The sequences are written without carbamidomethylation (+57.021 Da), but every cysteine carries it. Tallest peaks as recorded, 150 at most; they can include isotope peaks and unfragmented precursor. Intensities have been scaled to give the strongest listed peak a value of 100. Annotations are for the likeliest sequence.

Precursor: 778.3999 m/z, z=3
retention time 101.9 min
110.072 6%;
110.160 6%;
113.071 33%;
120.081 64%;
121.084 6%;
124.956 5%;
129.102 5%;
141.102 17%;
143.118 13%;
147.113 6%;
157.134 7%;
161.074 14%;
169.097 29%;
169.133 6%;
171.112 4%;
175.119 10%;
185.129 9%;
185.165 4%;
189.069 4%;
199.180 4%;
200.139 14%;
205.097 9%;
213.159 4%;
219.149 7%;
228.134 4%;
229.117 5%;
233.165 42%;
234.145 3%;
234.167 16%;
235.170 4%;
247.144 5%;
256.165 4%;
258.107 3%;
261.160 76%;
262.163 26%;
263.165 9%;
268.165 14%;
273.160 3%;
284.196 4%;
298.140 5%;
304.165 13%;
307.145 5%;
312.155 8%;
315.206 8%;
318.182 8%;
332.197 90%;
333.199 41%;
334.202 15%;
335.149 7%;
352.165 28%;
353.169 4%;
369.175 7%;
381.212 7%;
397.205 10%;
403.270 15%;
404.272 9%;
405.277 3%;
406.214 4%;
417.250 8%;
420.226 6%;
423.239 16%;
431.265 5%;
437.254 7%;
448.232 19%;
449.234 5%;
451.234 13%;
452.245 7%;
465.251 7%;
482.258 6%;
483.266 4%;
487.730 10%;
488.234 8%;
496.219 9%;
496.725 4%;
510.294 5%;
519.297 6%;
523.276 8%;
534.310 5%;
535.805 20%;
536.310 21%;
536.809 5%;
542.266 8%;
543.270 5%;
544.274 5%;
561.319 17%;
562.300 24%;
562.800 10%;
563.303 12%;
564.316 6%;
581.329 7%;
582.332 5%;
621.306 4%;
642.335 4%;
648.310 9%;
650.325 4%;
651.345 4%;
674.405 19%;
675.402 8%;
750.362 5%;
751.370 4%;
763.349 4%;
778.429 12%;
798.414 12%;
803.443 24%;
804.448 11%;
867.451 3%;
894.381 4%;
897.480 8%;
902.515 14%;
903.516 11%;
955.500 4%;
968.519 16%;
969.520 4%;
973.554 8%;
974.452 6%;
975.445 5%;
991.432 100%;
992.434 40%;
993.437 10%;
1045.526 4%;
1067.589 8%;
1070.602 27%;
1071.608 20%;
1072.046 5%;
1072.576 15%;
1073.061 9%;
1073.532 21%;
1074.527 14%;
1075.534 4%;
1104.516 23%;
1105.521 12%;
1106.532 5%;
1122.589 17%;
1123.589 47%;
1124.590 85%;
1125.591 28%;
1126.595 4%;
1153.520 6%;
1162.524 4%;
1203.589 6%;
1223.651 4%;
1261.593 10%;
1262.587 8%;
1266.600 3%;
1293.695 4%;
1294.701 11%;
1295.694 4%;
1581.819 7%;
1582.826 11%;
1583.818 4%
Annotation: y1 +K = 147.113; y2 +S = 234.145; y3 +F = 381.212; y4 +A = 452.245; y6 +QA = 651.345; y7 +F = 798.414; y8 +V = 897.480; y9 +A = 968.519; y10 +V = 1067.589; b11 = 1153.520; b12 +L = 1266.600; y1-H2O = 129.102; imm. H = 110.072; imm. F = 120.081; imm. F+i = 121.084; y9+i = 969.520
Call: GHTLTQSQNDALVAVFQAAFSK
Chance of being right: 90%
Molecular formula: C103H161N29O33
Precursor error: -1.4 ppm
Cleavages seen: 10 of 21
Taxon: Escherichia coli
Observed mass: 2332.178 Da
Residues whose order the peaks leave open: G1-A11, Q17-A18
Probably co-isolated: FGFVLPMDECLAR, charge 2, m/z 777.88; its peaks: y1 = 175.119; b2 = 205.097; b3 = 352.165; b4 = 451.234; b5 = 564.316; y5 = 648.310; y7 = 894.381; y8 = 991.432; y9 = 1104.516; y10 = 1203.589

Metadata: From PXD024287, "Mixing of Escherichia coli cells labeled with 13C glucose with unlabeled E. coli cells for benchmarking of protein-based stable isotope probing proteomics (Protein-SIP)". The sample is from Escherichia coli. The sample: strain: K-12; material: cell pellet; medium: M9 minimal medium with glucose. Protease used: trypsin. Instrument and fragmentation method: Q Exactive Plus, HCD.